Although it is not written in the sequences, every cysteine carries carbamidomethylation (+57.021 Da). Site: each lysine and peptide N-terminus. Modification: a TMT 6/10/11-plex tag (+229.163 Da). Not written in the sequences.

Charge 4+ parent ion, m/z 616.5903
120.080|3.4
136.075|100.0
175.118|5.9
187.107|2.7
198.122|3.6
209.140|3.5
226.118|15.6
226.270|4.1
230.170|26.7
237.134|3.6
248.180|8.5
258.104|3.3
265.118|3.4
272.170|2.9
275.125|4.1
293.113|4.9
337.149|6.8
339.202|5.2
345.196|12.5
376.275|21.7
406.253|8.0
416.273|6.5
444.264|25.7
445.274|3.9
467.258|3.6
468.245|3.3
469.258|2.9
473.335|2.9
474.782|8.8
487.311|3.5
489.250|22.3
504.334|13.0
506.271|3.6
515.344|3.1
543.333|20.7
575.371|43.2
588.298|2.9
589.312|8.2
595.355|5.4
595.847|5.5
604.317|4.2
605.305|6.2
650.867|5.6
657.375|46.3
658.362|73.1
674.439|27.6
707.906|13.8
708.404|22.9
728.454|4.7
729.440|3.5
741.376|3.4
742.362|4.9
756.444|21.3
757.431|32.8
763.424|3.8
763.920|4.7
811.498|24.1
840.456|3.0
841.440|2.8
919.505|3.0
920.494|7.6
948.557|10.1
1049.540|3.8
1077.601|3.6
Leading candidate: DVVN(+0.98)VYEPQLQHHVAQK
Confidence in the match: 95%
Mods: deamidation on N4; Formula: C105[13C]8H177N27[15N]2O32; Observed mass: 2462.332 Da
Annotation: imm Y = 136.075 | PQ-CO internal = 198.122 | HV-CO internal = 209.140 | PQ internal = 226.118 | tag ion = 230.170 | HV internal = 237.134 | YE-CO internal = 265.118 | HH internal = 275.125 | YE internal = 293.113 | PQL internal = 339.202 | b1 = 345.196 | y1 = 376.275 | y5++ = 406.253 | a2 = 416.273 | b2 = 444.264 | PQLQ internal = 467.258 | EPQL internal = 468.245 | y6++ = 474.782 | y2-NH3 = 487.311 | y2 = 504.334 | a3 = 515.344 | b3 = 543.333 | y3 = 575.371 | y8++ = 595.355 | PQLQH internal = 604.317 | y9-NH3++ = 650.867 | b4 = 658.362 | y4 = 674.439 | y10++ = 707.906 | y10++ isotope = 708.404 | PQLQHH internal = 741.376 | b5 = 757.431 | y11-H2O++ = 763.424 | y11-NH3++ = 763.920 | y5 = 811.498 | b6 = 920.494 | y6 = 948.557 | b7 = 1049.540

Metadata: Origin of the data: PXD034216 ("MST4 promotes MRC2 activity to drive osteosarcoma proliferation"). Sample source (organism): Homo sapiens. The sample: strain: SaOS-2; material: osteosarcoma cells; tmt mix: MST4 overexpression and empty vector control, three replicates each. Digested with trypsin. The measurements used Orbitrap Fusion as the mass spectrometer and HCD for fragmentation.